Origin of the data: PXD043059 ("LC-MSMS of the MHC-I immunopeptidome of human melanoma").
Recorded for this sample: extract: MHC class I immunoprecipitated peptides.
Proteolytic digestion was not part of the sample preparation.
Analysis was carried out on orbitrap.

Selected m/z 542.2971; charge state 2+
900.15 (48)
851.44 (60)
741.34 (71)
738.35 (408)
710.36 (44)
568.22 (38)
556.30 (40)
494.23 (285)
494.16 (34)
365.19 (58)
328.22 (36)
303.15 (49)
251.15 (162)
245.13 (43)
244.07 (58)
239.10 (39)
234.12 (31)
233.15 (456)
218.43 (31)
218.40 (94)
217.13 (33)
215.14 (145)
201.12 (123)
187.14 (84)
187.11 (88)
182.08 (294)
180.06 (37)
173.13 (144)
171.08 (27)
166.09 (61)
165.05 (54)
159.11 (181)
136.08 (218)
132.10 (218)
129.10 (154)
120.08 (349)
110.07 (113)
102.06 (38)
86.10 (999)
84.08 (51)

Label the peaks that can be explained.
y1 +L at 132.10, y2 +T at 233.15, b2 +IH at 251.15, b3 +N at 365.19, b4 +E at 494.23, b6 +PF at 738.35, b7 +L at 851.44, y2-H2O at 215.14, y3-H2O at 328.22, a6 at 710.36, internal PF-CO at 217.13, internal PF at 245.13, immonium L/I at 86.10, immonium E at 102.06, immonium H at 110.07, immonium F at 120.08

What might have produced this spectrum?
IHNEPFLTL
Reliability: confident, 99%
Runners-up: n/a

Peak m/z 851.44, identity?
At m/z 851.44 the ion is b7, which denotes the first 7 residues (IHNEPFL), charge 1+.